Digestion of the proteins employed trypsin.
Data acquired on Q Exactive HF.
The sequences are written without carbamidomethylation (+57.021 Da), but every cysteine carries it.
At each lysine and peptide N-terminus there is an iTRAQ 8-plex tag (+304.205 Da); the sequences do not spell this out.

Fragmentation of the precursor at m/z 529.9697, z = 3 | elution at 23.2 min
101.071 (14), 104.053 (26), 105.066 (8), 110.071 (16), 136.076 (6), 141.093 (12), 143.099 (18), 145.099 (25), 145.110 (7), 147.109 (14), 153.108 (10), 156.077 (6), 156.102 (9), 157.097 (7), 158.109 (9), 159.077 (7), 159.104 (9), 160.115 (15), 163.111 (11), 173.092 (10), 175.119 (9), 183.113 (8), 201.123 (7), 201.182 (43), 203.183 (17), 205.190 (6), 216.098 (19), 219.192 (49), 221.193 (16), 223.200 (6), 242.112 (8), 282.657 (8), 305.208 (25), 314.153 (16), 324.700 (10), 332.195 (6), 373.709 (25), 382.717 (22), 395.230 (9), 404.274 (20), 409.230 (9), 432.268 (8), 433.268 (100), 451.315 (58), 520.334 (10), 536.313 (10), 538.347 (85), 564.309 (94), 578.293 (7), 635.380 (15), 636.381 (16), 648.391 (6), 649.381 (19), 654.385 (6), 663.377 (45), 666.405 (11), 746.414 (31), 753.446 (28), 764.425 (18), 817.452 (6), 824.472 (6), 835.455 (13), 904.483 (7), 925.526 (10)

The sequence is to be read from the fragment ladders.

Precursor m/z = 529.9697, charge = 3+, neutral mass = 1586.887 Da.

y-ion series, C-terminus onward, starting at 19.018 (water plus a proton):
y1 451.315: +432.297 = K(+304.21)
y2 538.347: +87.032 = S
y3 666.405: +128.058 = Q
y5 824.472: +158.067 = tentatively A + S, or G + T, order unknown
y6 925.526: +101.054 = T
Last y -> MH+ (whole peptide): 662.37 = a gap, left open

b fragments, read from the N-terminus, starting with one proton (1.007):
b1 433.268: +432.261 = Q with the terminal +304.21
b2 564.309: +131.041 = M
b3 663.377: +99.068 = V
b4 764.425: +101.048 = T
b5 835.455: +71.030 = A

From b 835.455, y 666.405 and the neutral mass: 87.04 = S

The match is the peptide QMVTASQSK. Its calculated mass is 1586.891 Da.

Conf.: confident
Peaks accounted for: 101.071 Q immonium | 104.053 M immonium | 159.077 int AS | 173.092 int TA | 183.113 int VT-H2O | 201.123 int VT | 216.098 int SQ | 324.700 y3-H2O++ | 433.268 b1 | 451.315 y1 | 520.334 y2-H2O | 536.313 a2 | 538.347 y2 | 564.309 b2 | 635.380 a3 | 648.391 y3-H2O | 649.381 y3-NH3 | 663.377 b3 | 666.405 y3 | 746.414 b4-H2O | 764.425 b4 | 817.452 b5-H2O | 824.472 y5 | 835.455 b5 | 904.483 b6-H2O | 925.526 y6